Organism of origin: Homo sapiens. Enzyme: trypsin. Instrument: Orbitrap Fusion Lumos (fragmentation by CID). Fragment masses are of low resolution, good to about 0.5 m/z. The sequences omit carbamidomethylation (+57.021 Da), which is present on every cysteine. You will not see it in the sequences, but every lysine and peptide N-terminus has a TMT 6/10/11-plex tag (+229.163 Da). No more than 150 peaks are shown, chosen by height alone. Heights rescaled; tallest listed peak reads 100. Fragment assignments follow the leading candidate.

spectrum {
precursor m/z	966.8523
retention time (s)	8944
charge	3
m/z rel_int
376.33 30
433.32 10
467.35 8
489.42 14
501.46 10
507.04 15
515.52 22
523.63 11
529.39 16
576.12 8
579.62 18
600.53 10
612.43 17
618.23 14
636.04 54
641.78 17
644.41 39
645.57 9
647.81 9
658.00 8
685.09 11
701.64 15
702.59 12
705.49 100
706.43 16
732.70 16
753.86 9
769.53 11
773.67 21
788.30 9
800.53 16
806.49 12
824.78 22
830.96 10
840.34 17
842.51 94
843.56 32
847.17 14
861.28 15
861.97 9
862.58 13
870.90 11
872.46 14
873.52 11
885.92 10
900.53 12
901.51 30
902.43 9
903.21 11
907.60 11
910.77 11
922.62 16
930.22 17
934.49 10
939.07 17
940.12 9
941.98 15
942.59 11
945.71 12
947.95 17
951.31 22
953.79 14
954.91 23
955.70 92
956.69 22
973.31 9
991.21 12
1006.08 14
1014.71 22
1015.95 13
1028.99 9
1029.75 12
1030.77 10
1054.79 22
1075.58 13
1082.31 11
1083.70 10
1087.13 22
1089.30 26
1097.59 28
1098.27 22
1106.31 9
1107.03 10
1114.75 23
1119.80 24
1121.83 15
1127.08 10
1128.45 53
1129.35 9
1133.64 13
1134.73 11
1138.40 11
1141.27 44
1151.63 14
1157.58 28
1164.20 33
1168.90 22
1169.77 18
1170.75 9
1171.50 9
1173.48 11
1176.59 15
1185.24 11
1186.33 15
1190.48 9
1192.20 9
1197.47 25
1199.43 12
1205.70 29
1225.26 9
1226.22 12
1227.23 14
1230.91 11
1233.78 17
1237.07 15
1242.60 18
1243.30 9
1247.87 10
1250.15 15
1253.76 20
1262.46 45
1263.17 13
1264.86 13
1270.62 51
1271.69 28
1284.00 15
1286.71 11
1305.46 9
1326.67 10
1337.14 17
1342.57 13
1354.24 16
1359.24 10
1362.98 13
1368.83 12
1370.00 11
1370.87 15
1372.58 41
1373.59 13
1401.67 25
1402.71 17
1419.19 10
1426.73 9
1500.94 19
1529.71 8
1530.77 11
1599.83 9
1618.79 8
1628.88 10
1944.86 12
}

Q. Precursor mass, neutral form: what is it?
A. Take the m/z, subtract 1.00728, multiply what remains by 3, and you get 2897.535 Da.

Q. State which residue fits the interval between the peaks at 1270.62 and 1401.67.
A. The observed gap, 131.05, agrees with the residue mass of methionine (M), 131.04.

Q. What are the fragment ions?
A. 376.33 (y1+ +K); 489.42 (y2+ +L); 705.49 (y4+ +SE); 842.51 (y5+ +H); 955.70 (y6+ +L); 1054.79 (y7+ +V); 1368.83 (y10+ +SLN); 685.09 (y10++); 1628.88 (y12+ +ME); 1128.45 (y17++); 529.39 (b2+ +WL); 644.41 (b3+ +D); 901.51 (b5+ +EQ); 1157.58 (b7+ +QQ); 1270.62 (b8+ +I); 636.04 (b8++); 1401.67 (b9+ +M); 1530.77 (b10+ +E); 1097.59 (b16++); 1141.27 (b17++ +S); 1205.70 (b18++ +E); 1262.46 (b19++ +L); 1599.83 (b11-H2O+); 645.57 (b3+ iso1); 706.43 (y4+ iso1); 843.56 (y5+ iso1); 902.43 (b5+ iso1); 956.69 (y6+ iso1); 1271.69 (b8+ iso1); 1370.00 (y10+ iso1); 1402.71 (b9+ iso1)

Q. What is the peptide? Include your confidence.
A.
1. WLDEQQQIMESLNVLHSELK | 99%

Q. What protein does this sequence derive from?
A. Centromere protein K (CENPK, Q9BS16), residues 128 to 147.

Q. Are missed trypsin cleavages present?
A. The peptide contains none.

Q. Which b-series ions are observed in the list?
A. b2, b3, b5, b7, b8, b9, b10, b16, b17, b18 and b19.